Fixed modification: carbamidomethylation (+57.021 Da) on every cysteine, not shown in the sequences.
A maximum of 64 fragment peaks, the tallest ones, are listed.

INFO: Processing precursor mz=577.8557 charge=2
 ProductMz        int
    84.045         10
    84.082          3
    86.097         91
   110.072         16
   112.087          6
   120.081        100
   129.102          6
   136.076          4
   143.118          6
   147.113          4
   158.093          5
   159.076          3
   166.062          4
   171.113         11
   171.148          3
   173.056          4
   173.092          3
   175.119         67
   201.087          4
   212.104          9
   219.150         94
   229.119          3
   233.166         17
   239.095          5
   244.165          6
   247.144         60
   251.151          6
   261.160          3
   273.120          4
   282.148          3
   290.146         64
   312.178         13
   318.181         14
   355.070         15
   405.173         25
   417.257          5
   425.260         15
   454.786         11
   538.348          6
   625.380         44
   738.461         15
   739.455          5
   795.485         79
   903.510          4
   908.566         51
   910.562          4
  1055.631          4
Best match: VFLGLSLLHR [99%]
Modified residues: none
Elemental formula: C55H91N15O12
Calculated mass: 1153.6972 Da
Cleavages seen: 9 of 9
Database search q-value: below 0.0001
Taxon: Paracoccus denitrificans
Residues whose order the peaks leave open: none
Ion assignments: y1 (175.119), y2 (312.178), y3 (425.260), y4 (538.348), y5 (625.380), y6 (738.461), y7 (795.485), y8 (908.566), y8 2+ (454.786), y9 (1055.631), b2 (247.144), b4 (417.257), y1-NH3 (158.093), a2 (219.150), int LG-CO (143.118), int LG (171.113), int FL-CO (233.166), int LH (251.151), int FL (261.160), int FLG (318.181), immonium L/I (86.097), immonium H (110.072), immonium R-NH3 (112.087), immonium F (120.081)

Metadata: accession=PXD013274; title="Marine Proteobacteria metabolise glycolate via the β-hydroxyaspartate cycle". organism=Paracoccus denitrificans PD1222. Recorded for this sample: strain: PD1222; material: cells; time: mid-exponential phase; extract: SDS lysate, tryptic peptides (SP3). Cleaved with trypsin. For these measurements the instrument was Q Exactive.